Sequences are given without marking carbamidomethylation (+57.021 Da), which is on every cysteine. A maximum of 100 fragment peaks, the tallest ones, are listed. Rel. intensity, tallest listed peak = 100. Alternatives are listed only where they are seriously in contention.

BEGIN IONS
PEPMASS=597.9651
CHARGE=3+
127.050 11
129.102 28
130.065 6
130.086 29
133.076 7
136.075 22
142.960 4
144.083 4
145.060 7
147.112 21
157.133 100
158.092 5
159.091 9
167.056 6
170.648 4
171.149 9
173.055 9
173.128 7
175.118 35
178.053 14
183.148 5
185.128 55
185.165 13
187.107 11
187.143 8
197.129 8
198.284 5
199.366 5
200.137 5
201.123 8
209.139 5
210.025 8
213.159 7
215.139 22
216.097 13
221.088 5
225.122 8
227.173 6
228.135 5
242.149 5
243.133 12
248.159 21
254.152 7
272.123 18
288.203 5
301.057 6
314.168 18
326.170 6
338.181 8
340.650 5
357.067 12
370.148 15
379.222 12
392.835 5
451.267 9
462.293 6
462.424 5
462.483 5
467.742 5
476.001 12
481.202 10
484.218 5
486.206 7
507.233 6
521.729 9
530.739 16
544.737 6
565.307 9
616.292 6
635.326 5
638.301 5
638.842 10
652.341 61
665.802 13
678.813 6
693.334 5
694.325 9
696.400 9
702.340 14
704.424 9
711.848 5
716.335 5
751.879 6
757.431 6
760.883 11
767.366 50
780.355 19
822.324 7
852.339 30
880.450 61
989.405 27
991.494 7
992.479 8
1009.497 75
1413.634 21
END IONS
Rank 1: GDVVLQSDHVIETLTK + a calcium ion in place of two protons (+37.947 Da) (site open) [probable]
Protein match: Unconventional myosin-Ic (Myo1c, Q63355); Protein positions: 971-986; Protein's organism: Rattus norvegicus; Neutral mass: 1790.873 Da
Explained peaks: 129.102 y1-H2O; 130.086 y1-NH3; 145.060 a2; 147.112 y1; 173.055 b2; 248.159 y2; 272.123 b3; 314.168 int. DVV; 462.293 y4; 544.737 b10^2; 665.802 b12^2; 702.340 y12-H2O^2; 704.424 y6; 751.879 y13-H2O^2; 760.883 y13^2; 852.339 b8; 989.405 b9; 1413.634 b13-H2O

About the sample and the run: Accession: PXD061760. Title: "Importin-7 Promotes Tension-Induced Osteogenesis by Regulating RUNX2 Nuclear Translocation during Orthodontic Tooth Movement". The sample was obtained from Rattus norvegicus. Conditions of this sample: material: bone marrow mesenchymal stem cells (lysate); pull-down: IgG control; extract: immunoprecipitate. The sample was digested using trypsin. Note that the instrument was Q Exactive. Multiply charged fragments may be listed at their singly charged m/z, since the data were charge-deconvoluted.